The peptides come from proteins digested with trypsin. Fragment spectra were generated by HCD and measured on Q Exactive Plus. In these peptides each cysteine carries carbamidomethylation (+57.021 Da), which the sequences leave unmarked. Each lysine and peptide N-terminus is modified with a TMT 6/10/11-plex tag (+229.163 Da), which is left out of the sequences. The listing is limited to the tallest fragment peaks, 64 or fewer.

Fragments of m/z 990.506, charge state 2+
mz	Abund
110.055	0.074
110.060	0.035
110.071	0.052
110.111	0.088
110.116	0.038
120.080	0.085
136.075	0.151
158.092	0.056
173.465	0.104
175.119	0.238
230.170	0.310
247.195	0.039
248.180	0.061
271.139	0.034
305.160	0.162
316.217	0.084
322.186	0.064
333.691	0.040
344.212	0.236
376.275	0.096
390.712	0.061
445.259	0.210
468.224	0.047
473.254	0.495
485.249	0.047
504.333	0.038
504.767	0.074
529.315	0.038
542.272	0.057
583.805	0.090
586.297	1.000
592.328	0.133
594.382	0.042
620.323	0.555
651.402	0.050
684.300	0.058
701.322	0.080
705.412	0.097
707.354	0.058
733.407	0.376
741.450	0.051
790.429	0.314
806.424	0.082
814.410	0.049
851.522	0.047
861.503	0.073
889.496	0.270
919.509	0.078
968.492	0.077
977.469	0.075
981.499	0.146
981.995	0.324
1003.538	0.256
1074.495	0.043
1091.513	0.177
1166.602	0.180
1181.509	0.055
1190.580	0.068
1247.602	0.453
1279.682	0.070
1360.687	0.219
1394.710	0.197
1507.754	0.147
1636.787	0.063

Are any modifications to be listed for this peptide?
The answer is no.

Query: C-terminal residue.
Arginine (R)

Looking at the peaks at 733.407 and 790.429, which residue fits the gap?
Taking the difference yields 57.022, in agreement with glycine (G), residue mass 57.021.

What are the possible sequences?
NEFIGVNYIDTYFR - 99%

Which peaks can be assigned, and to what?
586.30  y4
620.32  b3
473.25  b2
1247.60  y10
733.41  b4
982.00  parent-NH3^2
790.43  b5
230.17  cleaved tag
889.50  b6
1003.54  b7
175.12  y1
344.21  b1
1360.69  y11
445.26  a2
1394.71  b10
1166.60  b8
1091.51  y8
305.16  y2-NH3
136.08  immonium Y
1507.75  y12
981.50  parent-H2O^2
592.33  a3
705.41  a4
120.08  immonium F
316.22  a1
701.32  y5
977.47  y7
861.50  a6
1279.68  b9
1190.58  y9
322.19  y2
1636.79  y13
684.30  y5-NH3
158.09  y1-NH3
814.41  y6
485.25  y3
468.22  y3-NH3
1074.50  y8-NH3
271.14  internal GVN

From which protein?
Probable quinone oxidoreductase (CTHT_0037650, G0S805, Chaetomium thermophilum), residues 42 to 55.